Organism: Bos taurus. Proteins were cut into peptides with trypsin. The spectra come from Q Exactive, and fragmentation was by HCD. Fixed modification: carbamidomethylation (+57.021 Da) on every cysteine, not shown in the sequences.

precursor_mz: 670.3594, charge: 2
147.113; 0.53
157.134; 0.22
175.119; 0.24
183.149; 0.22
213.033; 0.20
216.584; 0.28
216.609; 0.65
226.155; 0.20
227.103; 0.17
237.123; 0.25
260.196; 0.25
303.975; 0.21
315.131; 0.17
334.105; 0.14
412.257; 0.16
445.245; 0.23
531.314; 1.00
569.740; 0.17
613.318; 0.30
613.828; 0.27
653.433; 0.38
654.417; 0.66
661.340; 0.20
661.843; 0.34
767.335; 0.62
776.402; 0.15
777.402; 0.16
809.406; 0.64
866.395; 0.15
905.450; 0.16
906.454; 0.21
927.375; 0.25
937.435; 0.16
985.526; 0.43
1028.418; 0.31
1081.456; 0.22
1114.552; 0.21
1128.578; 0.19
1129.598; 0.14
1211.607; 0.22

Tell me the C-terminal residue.
Lysine, symbol K.

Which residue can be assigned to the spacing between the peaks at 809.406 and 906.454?
Subtraction gives 97.048, which matches the residue mass of proline (P) (97.053).

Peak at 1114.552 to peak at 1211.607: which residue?
gap=97.055; residue=proline (P); residue mass=97.053

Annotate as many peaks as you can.
mz,ion
147.113,y1 +K
260.196,y2 +I
531.314,y5 +PSS
985.526,y9
1114.552,y10 +E
1211.607,y11 +P
226.155,b2 +KP
809.406,b7
906.454,b8 +P
661.843,precursor-NH3^2

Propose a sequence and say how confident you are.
{"KPEPELDPSSIK": 0.99}

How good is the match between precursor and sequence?
Error in ppm: +0.9 (calculated m/z 670.3588).

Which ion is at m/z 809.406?
The peak at m/z 809.406 is assigned to b7, which represents the first 7 residues (KPEPELD), charge 1+.

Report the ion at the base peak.
The peak at m/z 531.314 belongs to y5, i.e. the last 5 residues (PSSIK), charge 1+.

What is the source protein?
Calpastatin (Q9XSX1), residues 373 to 384; it is shared, with other genes numbering 1.